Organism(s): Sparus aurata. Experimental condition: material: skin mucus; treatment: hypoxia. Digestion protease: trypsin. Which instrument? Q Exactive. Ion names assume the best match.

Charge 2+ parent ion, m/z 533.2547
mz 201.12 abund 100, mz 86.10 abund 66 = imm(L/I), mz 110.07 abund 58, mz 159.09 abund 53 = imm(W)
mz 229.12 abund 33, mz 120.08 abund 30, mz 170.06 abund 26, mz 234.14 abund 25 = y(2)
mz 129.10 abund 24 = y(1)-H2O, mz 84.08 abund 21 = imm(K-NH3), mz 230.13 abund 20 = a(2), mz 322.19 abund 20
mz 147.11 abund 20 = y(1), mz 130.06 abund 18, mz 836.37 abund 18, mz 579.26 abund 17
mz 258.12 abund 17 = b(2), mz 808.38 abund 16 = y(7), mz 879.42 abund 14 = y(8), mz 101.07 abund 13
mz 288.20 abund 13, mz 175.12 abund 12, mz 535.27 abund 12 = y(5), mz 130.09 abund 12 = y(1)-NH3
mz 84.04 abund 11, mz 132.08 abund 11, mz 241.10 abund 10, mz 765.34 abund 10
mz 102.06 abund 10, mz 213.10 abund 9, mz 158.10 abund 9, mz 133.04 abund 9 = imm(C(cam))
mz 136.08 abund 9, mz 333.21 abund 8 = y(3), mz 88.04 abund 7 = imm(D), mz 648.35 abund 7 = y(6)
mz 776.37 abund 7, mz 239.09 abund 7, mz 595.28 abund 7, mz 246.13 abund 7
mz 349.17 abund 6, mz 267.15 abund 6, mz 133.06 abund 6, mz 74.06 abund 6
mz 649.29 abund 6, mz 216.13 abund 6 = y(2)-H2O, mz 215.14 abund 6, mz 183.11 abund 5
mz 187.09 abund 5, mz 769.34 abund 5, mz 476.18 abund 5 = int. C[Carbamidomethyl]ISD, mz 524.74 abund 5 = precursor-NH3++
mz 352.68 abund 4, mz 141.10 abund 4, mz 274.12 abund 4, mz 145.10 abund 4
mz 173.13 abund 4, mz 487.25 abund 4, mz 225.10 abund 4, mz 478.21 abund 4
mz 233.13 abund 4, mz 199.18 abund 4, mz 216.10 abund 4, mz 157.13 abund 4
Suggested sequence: WAC[Carbamidomethyl]ISDVSK - 99%
Mods: carbamidomethylation on C3 | Molecular formula: C46H72N12O15S | Monoisotopic mass: 1064.4961 Da | Mass error: -1.2 ppm | Bond coverage: 7 of 8 | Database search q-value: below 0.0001 | From protein: Protein SEC13 homolog (SEC13, A0A671U550) | Precursor neutral mass: 1064.495 Da | Residues whose order the peaks leave open: S5-D6